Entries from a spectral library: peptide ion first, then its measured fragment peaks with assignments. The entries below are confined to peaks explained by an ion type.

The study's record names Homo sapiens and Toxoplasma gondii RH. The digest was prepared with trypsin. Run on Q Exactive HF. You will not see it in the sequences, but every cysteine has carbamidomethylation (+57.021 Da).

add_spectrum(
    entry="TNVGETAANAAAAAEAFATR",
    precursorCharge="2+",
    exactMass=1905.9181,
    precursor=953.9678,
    data=[(175.120, 3, "y1"), (216.098, 6, "b2"), (484.209, 3, "b5-NH3"), (494.271, 3, "y4"), (565.312, 8, "y5"), (584.274, 3, "b6-H2O"), (655.309, 6, "b7-H2O"), (694.352, 5, "y6"), (765.385, 13, "y7"), (836.427, 31, "y8"), (907.466, 41, "y9"), (978.507, 59, "y10"), (1049.536, 42, "y11"), (1146.561, 9, "y12-NH3"), (1163.582, 84, "y12"), (1234.621, 100, "y13"), (1305.656, 70, "y14"), (1406.713, 84, "y15"), (1535.759, 19, "y16"), (1592.763, 55, "y17")]
)
Probability correct: 99%

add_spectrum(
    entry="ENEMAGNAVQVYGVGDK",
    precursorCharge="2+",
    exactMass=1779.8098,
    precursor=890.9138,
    data=[(226.083, 6, "b2-H2O"), (244.093, 6, "b2"), (319.162, 13, "y3"), (355.125, 22, "b3-H2O"), (373.136, 17, "b3"), (418.230, 7, "y4"), (475.253, 29, "y5"), (486.165, 9, "b4-H2O"), (557.208, 5, "b5-H2O"), (638.316, 57, "y6"), (737.383, 35, "y7"), (799.302, 18, "b8-H2O"), (848.419, 27, "y8-NH3"), (865.445, 38, "y8"), (964.514, 42, "y9"), (1035.553, 33, "y10"), (1149.584, 24, "y11"), (1206.615, 100, "y12"), (1277.650, 83, "y13"), (1391.672, 16, "y14-NH3")]
)
Probability correct: 99%